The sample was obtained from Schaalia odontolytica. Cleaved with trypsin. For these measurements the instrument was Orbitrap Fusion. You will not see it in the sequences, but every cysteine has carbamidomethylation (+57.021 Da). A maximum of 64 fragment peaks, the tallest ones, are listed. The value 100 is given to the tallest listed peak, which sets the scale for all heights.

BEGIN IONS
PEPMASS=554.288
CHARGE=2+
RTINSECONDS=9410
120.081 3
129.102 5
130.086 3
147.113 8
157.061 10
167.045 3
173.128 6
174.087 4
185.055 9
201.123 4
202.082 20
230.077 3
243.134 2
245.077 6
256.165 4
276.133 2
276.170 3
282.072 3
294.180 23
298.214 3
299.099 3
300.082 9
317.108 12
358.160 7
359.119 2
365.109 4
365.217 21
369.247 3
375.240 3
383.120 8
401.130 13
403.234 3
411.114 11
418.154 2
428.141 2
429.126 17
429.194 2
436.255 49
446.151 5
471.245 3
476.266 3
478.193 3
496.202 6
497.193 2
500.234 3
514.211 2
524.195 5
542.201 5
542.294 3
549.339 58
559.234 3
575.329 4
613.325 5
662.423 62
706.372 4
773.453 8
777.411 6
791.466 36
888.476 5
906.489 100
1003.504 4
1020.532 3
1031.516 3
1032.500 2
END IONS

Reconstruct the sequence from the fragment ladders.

The precursor ion (m/z 554.288, charge 2+) has a neutral mass of 1106.561 Da.

From a start of water plus a proton (19.018), the y ions read from the C-terminal end:
y1 147.113: +128.095 = K
y2 294.180: +147.067 = F
y3 365.217: +71.037 = A
y4 436.255: +71.038 = A
y5 549.339: +113.084 = L/I
y6 662.423: +113.084 = L/I
y7 791.466: +129.043 = E
y8 906.489: +115.023 = D
y9 1020.532: +114.043 = N
Final y -> MH+: 87.04 = S

b series, read from the N-terminus, starting from a proton (1.007):
b2 202.082: +201.075 = perhaps N + S (order unknown)
b3 317.108: +115.026 = D
b4 446.151: +129.043 = E
b5 559.234: +113.083 = L/I

The match is SNDELIAAFK (calculated mass 1106.561 Da). These steps cannot tell L from I.

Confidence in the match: 99%
Fragment assignments: 120.081 (F immonium), 129.102 (y1-H2O), 130.086 (y1-NH3), 147.113 (y1), 174.087 (a2), 185.055 (b2-NH3), 202.082 (b2), 230.077 (ND internal), 243.134 (EL internal), 245.077 (DE internal), 256.165 (IAA internal), 276.170 (y2-H2O), 294.180 (y2), 298.214 (LIA internal), 299.099 (b3-H2O), 300.082 (b3-NH3), 317.108 (b3), 358.160 (DEL internal), 359.119 (NDE internal), 365.217 (y3), 369.247 (LIAA internal), 403.234 (IAAF internal), 418.154 (a4), 428.141 (b4-H2O), 429.126 (b4-NH3), 436.255 (y4), 446.151 (b4), 471.245 (DELI internal), 549.339 (y5), 559.234 (b5), 662.423 (y6), 773.453 (y7-H2O), 791.466 (y7), 888.476 (y8-H2O), 906.489 (y8), 1003.504 (y9-NH3), 1020.532 (y9)